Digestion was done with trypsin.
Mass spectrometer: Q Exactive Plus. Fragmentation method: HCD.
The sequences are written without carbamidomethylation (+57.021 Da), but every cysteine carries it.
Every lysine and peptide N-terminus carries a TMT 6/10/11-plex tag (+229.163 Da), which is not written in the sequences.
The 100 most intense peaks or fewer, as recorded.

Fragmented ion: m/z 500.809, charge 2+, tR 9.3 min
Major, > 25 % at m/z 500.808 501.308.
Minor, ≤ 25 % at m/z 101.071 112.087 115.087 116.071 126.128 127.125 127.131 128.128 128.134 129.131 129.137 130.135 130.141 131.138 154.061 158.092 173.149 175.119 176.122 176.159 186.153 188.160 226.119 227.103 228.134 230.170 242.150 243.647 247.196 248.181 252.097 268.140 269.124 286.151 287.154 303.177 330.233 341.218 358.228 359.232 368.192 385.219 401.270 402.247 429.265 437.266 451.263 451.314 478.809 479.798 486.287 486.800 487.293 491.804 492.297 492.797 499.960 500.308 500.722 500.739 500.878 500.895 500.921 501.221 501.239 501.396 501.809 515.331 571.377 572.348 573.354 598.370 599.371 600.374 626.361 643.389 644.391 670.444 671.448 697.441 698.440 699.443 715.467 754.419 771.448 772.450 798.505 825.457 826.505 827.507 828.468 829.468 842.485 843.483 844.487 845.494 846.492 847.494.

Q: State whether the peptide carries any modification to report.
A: No reportable modification.

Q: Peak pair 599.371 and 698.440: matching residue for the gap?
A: Delta = 99.069; match: valine (V) (residue mass 99.068).

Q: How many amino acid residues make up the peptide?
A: 7 amino acid residues.

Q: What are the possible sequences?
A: QAGLVQR
Reliability: 99%

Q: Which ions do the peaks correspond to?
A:
101.071 → imm Q
112.087 → imm R-NH3
126.128 → reporter
127.125 → reporter
127.131 → reporter
128.128 → reporter
128.134 → reporter
129.131 → reporter
129.137 → reporter
130.135 → reporter
130.141 → reporter
131.138 → reporter
158.092 → y1-NH3
175.119 → y1
176.122 → y1 13C
228.134 → VQ internal
230.170 → cleaved tag
242.150 → AGL internal
286.151 → y2-NH3
287.154 → y2-NH3 13C
303.177 → y2
330.233 → a1
341.218 → LVQ internal
358.228 → b1
359.232 → b1 13C
385.219 → y3-NH3
401.270 → a2
402.247 → y3
429.265 → b2
486.287 → b3
487.293 → b3 13C
491.804 → p-H2O++
492.297 → p-NH3++
492.797 → p-NH3++ 13C
500.808 → p++
515.331 → y4
571.377 → a4
572.348 → y5
573.354 → y5 13C
599.371 → b4
600.374 → b4 13C
626.361 → y6-NH3
643.389 → y6
644.391 → y6 13C
670.444 → a5
671.448 → a5 13C
698.440 → b5
699.443 → b5 13C
798.505 → a6
826.505 → b6
827.507 → b6 13C

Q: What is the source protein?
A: Vacuolar proton pump subunit B (CTHT_0005300, G0RY39, Chaetomium thermophilum), residues 180 to 186.

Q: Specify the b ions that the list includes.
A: b1, b2, b3, b4, b5 and b6.